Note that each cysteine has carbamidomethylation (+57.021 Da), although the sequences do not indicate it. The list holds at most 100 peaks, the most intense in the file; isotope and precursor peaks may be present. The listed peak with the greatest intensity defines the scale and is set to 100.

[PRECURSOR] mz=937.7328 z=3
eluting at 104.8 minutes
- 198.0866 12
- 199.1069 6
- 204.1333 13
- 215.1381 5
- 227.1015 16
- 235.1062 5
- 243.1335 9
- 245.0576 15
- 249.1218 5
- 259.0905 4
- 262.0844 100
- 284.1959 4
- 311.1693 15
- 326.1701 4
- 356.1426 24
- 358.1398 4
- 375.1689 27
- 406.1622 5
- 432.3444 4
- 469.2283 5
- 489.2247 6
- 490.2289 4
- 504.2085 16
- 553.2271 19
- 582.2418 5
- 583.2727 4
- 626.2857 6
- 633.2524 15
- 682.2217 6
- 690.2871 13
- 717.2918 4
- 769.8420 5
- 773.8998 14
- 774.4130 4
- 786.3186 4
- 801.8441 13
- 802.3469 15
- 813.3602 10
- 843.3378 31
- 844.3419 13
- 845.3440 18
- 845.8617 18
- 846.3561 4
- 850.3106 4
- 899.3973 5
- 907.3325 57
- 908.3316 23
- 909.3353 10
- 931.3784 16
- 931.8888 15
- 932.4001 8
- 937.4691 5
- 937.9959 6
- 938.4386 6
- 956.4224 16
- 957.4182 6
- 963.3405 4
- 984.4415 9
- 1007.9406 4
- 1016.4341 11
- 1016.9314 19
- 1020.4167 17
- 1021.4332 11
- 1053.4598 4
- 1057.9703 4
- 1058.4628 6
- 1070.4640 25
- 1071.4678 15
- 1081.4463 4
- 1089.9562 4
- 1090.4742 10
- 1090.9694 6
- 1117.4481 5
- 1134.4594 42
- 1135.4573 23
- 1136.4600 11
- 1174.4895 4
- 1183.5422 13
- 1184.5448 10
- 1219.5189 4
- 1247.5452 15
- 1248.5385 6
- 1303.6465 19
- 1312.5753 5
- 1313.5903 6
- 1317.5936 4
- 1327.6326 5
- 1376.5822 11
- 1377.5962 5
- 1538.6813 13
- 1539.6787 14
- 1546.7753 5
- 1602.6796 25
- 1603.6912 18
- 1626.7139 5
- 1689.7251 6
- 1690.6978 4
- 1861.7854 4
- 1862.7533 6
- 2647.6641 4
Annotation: 204.1333 (y2+ +GK); 553.2271 (y5+ +SM[Oxidation]D); 690.2871 (y6+ +H); 850.3106 (y7+ +C); 907.3325 (y8+ +G); 1020.4167 (y9+ +I); 1134.4594 (y10+ +N); 1247.5452 (y11+ +I); 1376.5822 (y12+ +E); 1602.6796 (y14+ +PE); 801.8441 (y14++); 1689.7251 (y15+ +S); 1861.7854 (y17+ +GD); 931.3784 (y17++); 1016.4341 (y19++ +GL); 1089.9562 (y20++ +F); 262.0844 (b2+ +NM[Oxidation]); 375.1689 (b3+ +L); 504.2085 (b4+ +E); 633.2524 (b5+ +E); 489.2247 (y5-CH4SO+); 626.2857 (y6-CH4SO+); 786.3186 (y7-CH4SO+); 843.3378 (y8-CH4SO+); 956.4224 (y9-CH4SO+); 1070.4640 (y10-CH4SO+); 1117.4481 (y10-NH3+); 1183.5422 (y11-CH4SO+); 1538.6813 (y14-CH4SO+); 769.8420 (y14-CH4SO++); 984.4415 (y19-CH4SO++); 1007.9406 (y19-NH3++); 1057.9703 (y20-CH4SO++); 1081.4463 (y20-NH3++); 198.0866 (b2-CH4SO+); 245.0576 (b2-NH3+); 311.1693 (b3-CH4SO+); 358.1398 (b3-NH3+); 199.1069 (internal-PE-CO); 215.1381 (internal-LE-CO); 227.1015 (internal-PE); 243.1335 (internal-LE); 259.0905 (internal-EE); 356.1426 (internal-PEE); 406.1622 (internal-EEF); 469.2283 (internal-PEEI); 583.2727 (internal-PEEIN); 802.3469 (y14++ M+1); 844.3419 (y8-CH4SO+ M+1); 908.3316 (y8+ M+1); 909.3353 (y8+ M+2); 957.4182 (y9-CH4SO+ M+1); 1016.9314 (y19++ M+1); 1058.4628 (y20-CH4SO++ M+1); 1071.4678 (y10-CH4SO+ M+1); 1135.4573 (y10+ M+1); 1136.4600 (y10+ M+2); 1184.5448 (y11-CH4SO+ M+1); 1248.5385 (y11+ M+1); 1377.5962 (y12+ M+1); 1539.6787 (y14-CH4SO+ M+1); 1603.6912 (y14+ M+1)
Possible sequences:
1. NM[Oxidation]LEEFGLGDSPEEINIGCHSM[Oxidation]DGK | firm
Monoisotopic mass: 2810.1833 Da
Organism: Mytilus edulis
Neutral mass: 2810.177 Da
Order taken from the database: N1-M2, G7-L8, G9-D10, P12-E13, S21-D23, G24-K25

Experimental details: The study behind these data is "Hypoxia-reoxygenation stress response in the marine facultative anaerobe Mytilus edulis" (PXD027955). Organism(s): Mytilus edulis. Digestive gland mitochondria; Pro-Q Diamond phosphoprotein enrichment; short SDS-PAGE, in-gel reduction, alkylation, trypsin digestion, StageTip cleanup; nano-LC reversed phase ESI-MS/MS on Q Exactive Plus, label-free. Sample conditions: material: digestive gland mitochondria; extract: phosphoprotein enrichment; treatment: hypoxia-reoxygenation (10 min anoxia, 15 min reoxygenation). Digestion protease: trypsin.